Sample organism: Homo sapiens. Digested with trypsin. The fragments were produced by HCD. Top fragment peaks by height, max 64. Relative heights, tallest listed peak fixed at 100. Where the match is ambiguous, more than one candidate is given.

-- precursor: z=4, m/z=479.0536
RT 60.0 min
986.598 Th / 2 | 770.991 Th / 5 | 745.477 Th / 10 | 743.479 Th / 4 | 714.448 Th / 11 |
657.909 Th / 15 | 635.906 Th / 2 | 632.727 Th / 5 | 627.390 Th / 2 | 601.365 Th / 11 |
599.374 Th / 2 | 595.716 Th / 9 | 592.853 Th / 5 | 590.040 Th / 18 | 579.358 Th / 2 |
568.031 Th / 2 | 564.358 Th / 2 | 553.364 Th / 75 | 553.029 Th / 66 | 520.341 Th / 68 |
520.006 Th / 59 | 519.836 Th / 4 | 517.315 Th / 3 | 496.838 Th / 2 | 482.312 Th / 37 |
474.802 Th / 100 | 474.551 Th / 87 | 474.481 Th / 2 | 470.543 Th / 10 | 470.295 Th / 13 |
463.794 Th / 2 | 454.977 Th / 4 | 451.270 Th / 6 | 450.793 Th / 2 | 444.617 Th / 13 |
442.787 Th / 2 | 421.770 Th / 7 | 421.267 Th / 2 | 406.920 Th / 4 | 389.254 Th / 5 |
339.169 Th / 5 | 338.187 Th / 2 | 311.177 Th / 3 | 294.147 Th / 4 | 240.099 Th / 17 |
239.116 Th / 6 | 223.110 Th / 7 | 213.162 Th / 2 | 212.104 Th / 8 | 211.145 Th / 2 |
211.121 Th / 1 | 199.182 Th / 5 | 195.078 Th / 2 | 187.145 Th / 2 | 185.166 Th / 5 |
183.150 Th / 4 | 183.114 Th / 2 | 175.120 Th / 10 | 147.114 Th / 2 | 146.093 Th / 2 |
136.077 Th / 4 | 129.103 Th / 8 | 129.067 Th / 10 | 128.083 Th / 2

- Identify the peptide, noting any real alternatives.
  1) QQVLLLYRRILQTIR | near certain, 99%

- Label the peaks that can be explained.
  136.077: immonium Y
175.120: y1
185.166: internal VL-CO
213.162: internal VL
239.116: b2-H2O
240.099: b2-NH3
338.187: b3-H2O
339.169: b3-NH3
389.254: y3
406.920: y9³⁺
444.617: y10³⁺
451.270: b4-H2O
474.551: p-H2O⁴⁺
474.802: p-NH3⁴⁺
482.312: y11³⁺
517.315: y4
519.836: y8-NH3²⁺
520.006: y12³⁺
520.341: y12³⁺ 13C
553.029: y13³⁺
553.364: y13³⁺ 13C
564.358: b5-H2O
595.716: y14³⁺
601.365: y9-NH3²⁺
657.909: y10-NH3²⁺
714.448: y11-NH3²⁺
743.479: y6
770.991: y12-NH3²⁺